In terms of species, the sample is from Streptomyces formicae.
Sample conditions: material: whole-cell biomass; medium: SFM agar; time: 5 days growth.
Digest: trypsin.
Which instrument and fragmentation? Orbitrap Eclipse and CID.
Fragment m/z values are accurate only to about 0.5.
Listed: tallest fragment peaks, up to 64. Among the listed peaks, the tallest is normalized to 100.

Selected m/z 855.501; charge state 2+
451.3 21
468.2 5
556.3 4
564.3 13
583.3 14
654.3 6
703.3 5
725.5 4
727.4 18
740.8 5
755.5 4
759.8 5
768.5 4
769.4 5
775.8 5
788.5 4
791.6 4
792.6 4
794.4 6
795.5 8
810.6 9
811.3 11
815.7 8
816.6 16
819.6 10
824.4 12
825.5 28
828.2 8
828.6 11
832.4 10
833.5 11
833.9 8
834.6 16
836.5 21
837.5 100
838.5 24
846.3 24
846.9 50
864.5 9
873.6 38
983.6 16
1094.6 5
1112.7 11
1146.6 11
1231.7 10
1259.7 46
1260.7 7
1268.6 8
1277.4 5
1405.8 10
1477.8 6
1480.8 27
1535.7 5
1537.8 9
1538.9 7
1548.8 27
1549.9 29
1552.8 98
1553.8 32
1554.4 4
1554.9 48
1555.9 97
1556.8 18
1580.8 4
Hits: {"(tmtpro)-HREQQYLK(tmtpro)": "99%"}
Chemical formula: C64[13C]14H126N18[15N]4O20
Calculated monoisotopic mass: 1708.9870 Da
Identified fragments:
ion	m/z
y1	451.3
y2	564.3
y5	983.6
y6	1112.7
y7	1268.6
b6	1146.6
b7	1259.7
y6-H2O	1094.6
a7	1231.7
b3 or y3	727.4
b4-H2O or y4-H2O	837.5
precursor-H2O++	846.9
b7 isotope	1260.7